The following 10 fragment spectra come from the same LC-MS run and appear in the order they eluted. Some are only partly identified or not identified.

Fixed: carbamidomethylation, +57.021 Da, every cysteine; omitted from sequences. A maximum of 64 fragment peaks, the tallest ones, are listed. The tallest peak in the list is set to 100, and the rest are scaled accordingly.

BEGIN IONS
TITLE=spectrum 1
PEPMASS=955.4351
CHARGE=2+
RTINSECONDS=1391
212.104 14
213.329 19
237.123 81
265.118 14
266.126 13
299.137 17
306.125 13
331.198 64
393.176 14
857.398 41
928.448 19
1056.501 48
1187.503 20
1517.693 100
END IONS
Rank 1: TYQPNSYGAAGGPEADPSK, 0.90
Backbone bonds with an ion: 6 of 18; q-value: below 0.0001
Peak labels: 331.198 is y3; 857.398 is y9; 928.448 is y10; 1056.501 is y12; 1517.693 is y16; 265.118 is b2; 393.176 is b3; 237.123 is a2; 212.104 is int. PN; 299.137 is int. PNS

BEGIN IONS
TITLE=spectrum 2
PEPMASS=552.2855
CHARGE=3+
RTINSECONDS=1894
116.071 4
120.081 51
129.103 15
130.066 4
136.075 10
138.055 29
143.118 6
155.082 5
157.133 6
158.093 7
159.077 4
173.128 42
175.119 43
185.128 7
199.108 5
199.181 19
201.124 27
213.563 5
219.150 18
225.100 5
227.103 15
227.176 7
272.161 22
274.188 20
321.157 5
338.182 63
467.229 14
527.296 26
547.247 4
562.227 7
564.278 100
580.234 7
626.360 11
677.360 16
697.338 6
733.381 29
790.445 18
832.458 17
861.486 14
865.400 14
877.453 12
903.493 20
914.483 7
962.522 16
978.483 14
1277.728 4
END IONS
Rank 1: AM(+15.99)HSHITALLPEYR, 0.99
Backbone bonds with an ion: 9 of 13; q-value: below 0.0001
Peak labels: 175.119 is y1; 338.182 is y2; 467.229 is y3; 564.278 is y4; 677.360 is y5; 790.445 is y6; 861.486 is y7; 962.522 is y8; 580.234 is b5; 865.400 is b8; 978.483 is b9; 158.093 is y1-NH3; 321.157 is y2-NH3; 547.247 is y4-NH3; 155.082 is b2-CH4SO; 914.483 is b9-CH4SO; 157.133 is int. AL-CO; 185.128 is int. AL; 199.108 is int. PE-CO; 199.181 is int. LL-CO; 225.100 is int. HS; 227.103 is int. PE; 227.176 is int. LL; 136.075 is immonium Y

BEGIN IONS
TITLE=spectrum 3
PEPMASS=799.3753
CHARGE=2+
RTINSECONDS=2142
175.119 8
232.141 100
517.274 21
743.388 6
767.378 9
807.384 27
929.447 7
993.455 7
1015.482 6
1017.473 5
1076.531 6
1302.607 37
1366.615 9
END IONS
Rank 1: APM(+15.99)SYPFRDGLDGR, 0.60
Peak labels: 175.119 is y1; 232.141 is y2; 517.274 is y5; 1366.615 is b12; 1015.482 is y9-NH3; 1017.473 is b9-CH4SO; 1302.607 is b12-CH4SO; 767.378 is precursor-CH4SO 2+

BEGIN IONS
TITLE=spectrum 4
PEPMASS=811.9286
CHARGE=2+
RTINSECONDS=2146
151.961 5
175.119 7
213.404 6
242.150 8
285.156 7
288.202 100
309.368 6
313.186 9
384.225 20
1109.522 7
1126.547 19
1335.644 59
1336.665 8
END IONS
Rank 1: AAVAAIPDEERPDLR, 0.90
Backbone bonds with an ion: 6 of 14; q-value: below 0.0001
Peak labels: 175.119 is y1; 288.202 is y2; 1126.547 is y9; 242.150 is b3; 313.186 is b4; 384.225 is b5; 1335.644 is b13; 1109.522 is y9-NH3

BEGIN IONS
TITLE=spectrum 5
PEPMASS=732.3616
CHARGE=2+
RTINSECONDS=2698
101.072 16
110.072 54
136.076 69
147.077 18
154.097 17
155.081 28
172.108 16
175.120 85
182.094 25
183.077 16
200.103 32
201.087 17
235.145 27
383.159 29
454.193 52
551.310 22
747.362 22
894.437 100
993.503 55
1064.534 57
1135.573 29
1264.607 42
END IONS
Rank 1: QAEAAVFAAEATER, 0.99
Backbone bonds with an ion: 7 of 13; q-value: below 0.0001
Peak labels: 175.120 is y1; 747.362 is y7; 894.437 is y8; 993.503 is y9; 1064.534 is y10; 1135.573 is y11; 1264.607 is y12; 200.103 is b2; 182.094 is b2-H2O; 183.077 is b2-NH3; 383.159 is b4-NH3; 454.193 is b5-NH3; 101.072 is a1; 172.108 is a2; 201.087 is int. AE

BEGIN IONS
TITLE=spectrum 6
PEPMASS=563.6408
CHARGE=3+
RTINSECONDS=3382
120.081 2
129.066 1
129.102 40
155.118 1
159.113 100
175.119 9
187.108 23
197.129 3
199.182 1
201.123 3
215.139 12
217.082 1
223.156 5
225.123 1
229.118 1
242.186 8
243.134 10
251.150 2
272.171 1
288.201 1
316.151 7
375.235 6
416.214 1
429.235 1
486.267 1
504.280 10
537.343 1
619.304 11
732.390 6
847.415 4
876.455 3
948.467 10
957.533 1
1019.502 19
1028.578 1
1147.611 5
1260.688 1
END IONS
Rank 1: SVEILKATDIDESIR, 0.99
Backbone bonds with an ion: 13 of 14; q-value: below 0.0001
Peak labels: 175.119 is y1; 288.201 is y2; 375.235 is y3; 504.280 is y4; 619.304 is y5; 732.390 is y6; 847.415 is y7; 948.467 is y8; 1019.502 is y9; 1147.611 is y10; 1260.688 is y11; 187.108 is b2; 316.151 is b3; 429.235 is b4; 957.533 is b9; 486.267 is y4-H2O; 159.113 is a2; 201.123 is int. SI; 215.139 is int. EI-CO; 217.082 is int. TD; 225.123 is int. EI-H2O; 229.118 is int. VE; 242.186 is int. LK; 243.134 is int. EI; 416.214 is int. KATD

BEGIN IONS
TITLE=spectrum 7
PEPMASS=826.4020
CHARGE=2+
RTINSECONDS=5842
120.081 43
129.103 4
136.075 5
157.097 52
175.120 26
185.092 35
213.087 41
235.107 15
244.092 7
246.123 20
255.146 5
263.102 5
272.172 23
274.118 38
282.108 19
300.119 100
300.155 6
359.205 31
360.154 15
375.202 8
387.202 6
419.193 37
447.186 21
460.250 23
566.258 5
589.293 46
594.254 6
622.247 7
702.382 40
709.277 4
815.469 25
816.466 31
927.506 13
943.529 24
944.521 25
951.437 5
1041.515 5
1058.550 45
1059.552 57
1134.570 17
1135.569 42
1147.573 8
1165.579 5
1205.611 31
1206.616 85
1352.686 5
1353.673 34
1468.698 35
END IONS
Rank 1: SPDFFDQLIETSPR, 0.99
Backbone bonds with an ion: 12 of 13; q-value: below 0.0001
Peak labels: 175.120 is y1; 272.172 is y2; 359.205 is y3; 460.250 is y4; 589.293 is y5; 702.382 is y6; 815.469 is y7; 943.529 is y8; 1058.550 is y9; 1205.611 is y10; 1352.686 is y11; 185.092 is b2; 300.119 is b3; 447.186 is b4; 594.254 is b5; 709.277 is b6; 255.146 is y2-NH3; 1041.515 is y9-NH3; 282.108 is b3-H2O; 157.097 is a2; 419.193 is a4; 566.258 is a5; 213.087 is int. PD; 235.107 is int. DF-CO; 244.092 is int. DQ; 263.102 is int. DF; 360.154 is int. PDF; 622.247 is int. PDFFD; 120.081 is immonium F; 1059.552 is y9 13C

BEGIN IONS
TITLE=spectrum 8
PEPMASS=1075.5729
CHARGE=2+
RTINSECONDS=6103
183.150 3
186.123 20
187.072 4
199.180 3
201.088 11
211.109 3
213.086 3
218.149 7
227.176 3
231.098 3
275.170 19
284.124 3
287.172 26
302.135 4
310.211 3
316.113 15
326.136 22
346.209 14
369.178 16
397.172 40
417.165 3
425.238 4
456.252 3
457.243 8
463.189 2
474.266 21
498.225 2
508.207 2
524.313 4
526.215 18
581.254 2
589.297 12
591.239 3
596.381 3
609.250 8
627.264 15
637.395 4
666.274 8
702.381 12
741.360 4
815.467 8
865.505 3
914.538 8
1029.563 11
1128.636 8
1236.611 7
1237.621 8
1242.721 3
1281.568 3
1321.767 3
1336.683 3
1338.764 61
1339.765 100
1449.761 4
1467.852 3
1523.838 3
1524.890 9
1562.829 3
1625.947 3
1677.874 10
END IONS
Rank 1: (-17.03)-QVDAETGKPLVDVILDQAGAK, 0.99
Backbone bonds with an ion: 16 of 20; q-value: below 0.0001
Peak labels: 218.149 is y2; 275.170 is y3; 346.209 is y4; 474.266 is y5; 589.297 is y6; 702.381 is y7; 815.467 is y8; 914.538 is y9; 1029.563 is y10; 1128.636 is y11; 1338.764 is y13; 211.109 is b2; 326.136 is b3; 397.172 is b4; 526.215 is b5; 627.264 is b6; 1236.611 is b12; 457.243 is y5-NH3; 508.207 is b5-H2O; 609.250 is b6-H2O; 666.274 is b7-H2O; 369.178 is a4; 498.225 is a5; 186.123 is int. GK; 187.072 is int. DA; 199.180 is int. IL-CO; 201.088 is int. AE; 213.086 is int. ET-H2O; 227.176 is int. IL; 231.098 is int. ET; 284.124 is int. AET-H2O; 287.172 is int. TGK; 302.135 is int. AET; 310.211 is int. PLV; 316.113 is int. DAE; 417.165 is int. DAET; 425.238 is int. PLVD; 524.313 is int. PLVDV; 637.395 is int. PLVDVI; 1237.621 is b12 13C; 1339.765 is y13 13C

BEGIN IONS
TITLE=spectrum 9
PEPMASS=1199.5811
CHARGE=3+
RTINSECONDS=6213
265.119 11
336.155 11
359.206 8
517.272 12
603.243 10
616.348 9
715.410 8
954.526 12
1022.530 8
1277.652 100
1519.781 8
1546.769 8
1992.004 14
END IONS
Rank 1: SGIGLGSTLDELTTAEPDGAFDATPGTSGYVVGTSPR, 0.60
Peak labels: 359.206 is y3; 517.272 is y5; 616.348 is y6; 715.410 is y7; 1022.530 is y10; 1277.652 is y13; 1546.769 is y16-H2O; 603.243 is int. PDGAFD

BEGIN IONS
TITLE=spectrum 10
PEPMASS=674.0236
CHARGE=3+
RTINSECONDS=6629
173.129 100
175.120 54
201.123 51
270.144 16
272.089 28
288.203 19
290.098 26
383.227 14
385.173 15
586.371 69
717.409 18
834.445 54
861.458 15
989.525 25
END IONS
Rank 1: SDSLPSLAFLGAGSMGGAILR, 0.90
Backbone bonds with an ion: 7 of 20; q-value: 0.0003
Peak labels: 175.120 is y1; 288.203 is y2; 586.371 is y6; 717.409 is y7; 861.458 is y9; 989.525 is y11; 290.098 is b3; 272.089 is b3-H2O; 385.173 is b4-H2O; 173.129 is int. SL-CO; 201.123 is int. SL

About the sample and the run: The biological material was derived from Microbacterium sp. Sample details: strain: HG3. The digestion used trypsin. The measurements were made on Q Exactive HF.